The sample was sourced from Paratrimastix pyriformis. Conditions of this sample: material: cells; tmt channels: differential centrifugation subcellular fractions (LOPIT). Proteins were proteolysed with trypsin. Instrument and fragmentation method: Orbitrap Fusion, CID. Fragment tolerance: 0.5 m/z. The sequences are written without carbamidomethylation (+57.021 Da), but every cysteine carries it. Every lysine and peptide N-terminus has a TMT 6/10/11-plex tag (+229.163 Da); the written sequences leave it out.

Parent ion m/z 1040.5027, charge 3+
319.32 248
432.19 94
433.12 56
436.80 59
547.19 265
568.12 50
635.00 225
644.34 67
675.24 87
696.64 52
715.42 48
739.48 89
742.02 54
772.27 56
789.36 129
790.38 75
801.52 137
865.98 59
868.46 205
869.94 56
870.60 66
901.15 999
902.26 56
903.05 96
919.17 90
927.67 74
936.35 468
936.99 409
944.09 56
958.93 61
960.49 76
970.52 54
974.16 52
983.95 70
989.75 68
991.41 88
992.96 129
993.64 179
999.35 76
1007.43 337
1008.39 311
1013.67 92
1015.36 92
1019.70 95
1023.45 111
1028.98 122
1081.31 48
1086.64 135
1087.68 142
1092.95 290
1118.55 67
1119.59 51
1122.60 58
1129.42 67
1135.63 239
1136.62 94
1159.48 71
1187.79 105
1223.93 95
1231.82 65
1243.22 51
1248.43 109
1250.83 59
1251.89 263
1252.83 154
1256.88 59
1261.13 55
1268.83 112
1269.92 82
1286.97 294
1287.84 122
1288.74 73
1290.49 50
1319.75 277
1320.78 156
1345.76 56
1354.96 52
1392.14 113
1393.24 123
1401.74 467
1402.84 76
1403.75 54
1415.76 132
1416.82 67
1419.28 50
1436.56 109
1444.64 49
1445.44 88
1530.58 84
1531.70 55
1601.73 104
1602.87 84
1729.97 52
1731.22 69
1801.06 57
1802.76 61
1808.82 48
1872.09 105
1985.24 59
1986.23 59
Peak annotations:
b15++: 901.15
y9: 936.35
y10: 1007.43
b23++ or b10: 1286.97
b19++: 1092.95
y13: 1319.75
y5: 547.19
b22++: 1251.89
y3: 319.32
y11: 1135.63
b6: 868.46
y13 iso1: 1320.78
b13++: 801.52
b8: 1086.64
b11: 1415.76
y8: 789.36
b17++: 992.96
b25-H2O++: 1392.14
b10-H2O: 1268.83
y12: 1248.43
b9: 1187.79
b16: 1872.09
b13: 1601.73
y4: 432.19
y11 iso1: 1136.62
b7: 1015.36
b5: 739.48
y7: 675.24
b12: 1530.58
b13 iso1: 1602.87
b10-H2O iso1: 1269.92
y8 iso1: 790.38
b16-H2O++: 927.67
b11 iso1: 1416.82
y11-NH3: 1118.55
b17: 1985.24
b17 iso1: 1986.23
b15: 1801.06
b12 iso1: 1531.70
b14: 1729.97
y11-NH3 iso1: 1119.59
b26++: 1444.64
Best match: GFAYAEFATVEDAQAALQAM[+15.9949]NGADISGR (confidence 99%)
Molecular formula: C132[13C]4H208N35[15N]O46S | Calculated mass: 3118.4869 Da | Error: -0.2 ppm | Intensity explained: 55% | Source protein: Nucleolin S homeolog (PAPYR_8034, A0ABQ8UBH7) | Taxon: Paratrimastix pyriformis | Residues the ladder does not order: G1-A5, V10-E11, G27-R28